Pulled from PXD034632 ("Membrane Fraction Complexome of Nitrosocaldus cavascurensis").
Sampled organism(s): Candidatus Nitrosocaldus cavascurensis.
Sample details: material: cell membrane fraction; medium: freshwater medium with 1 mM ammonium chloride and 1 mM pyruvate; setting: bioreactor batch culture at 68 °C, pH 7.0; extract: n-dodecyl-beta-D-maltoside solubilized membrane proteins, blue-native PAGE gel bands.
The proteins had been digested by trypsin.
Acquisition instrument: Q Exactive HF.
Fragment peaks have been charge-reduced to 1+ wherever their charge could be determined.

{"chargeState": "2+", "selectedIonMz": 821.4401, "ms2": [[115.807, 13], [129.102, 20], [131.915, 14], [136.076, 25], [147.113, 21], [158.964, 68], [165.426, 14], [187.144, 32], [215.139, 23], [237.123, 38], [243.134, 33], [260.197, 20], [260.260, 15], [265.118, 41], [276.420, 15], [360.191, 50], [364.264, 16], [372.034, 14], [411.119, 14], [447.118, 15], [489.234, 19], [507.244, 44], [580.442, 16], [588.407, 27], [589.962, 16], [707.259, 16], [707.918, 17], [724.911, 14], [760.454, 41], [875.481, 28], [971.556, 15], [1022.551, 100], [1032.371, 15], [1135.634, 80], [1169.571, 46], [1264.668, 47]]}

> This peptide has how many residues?
The peptide has 14 residues.

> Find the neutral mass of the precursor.
(m/z − 1.00728) × 2 = 1640.866 Da.

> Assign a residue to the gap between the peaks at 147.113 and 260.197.
The distance between the peaks is 113.084, which fits the residue mass of leucine or isoleucine (L/I), 113.084.

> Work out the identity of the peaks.
- y9, 1022.551
- y10, 1135.634
- b3-18, 360.191
- y11, 1264.668
- b4, 507.244
- b2, 265.118
- y7, 760.454
- a2, 237.123
- internal IE, 243.134
- internal TI-28, 187.144
- y8, 875.481
- y5, 588.407
- immonium Y, 136.076
- internal TI, 215.139
- y1, 147.113
- y2, 260.197
- y1-18, 129.102
- b4-18, 489.234

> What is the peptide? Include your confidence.
YTIEIFDGDKSILK (secure)

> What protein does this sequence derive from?
Uncharacterized protein (NCAV_1181, A0A2K5ARR9), residues 286 to 299.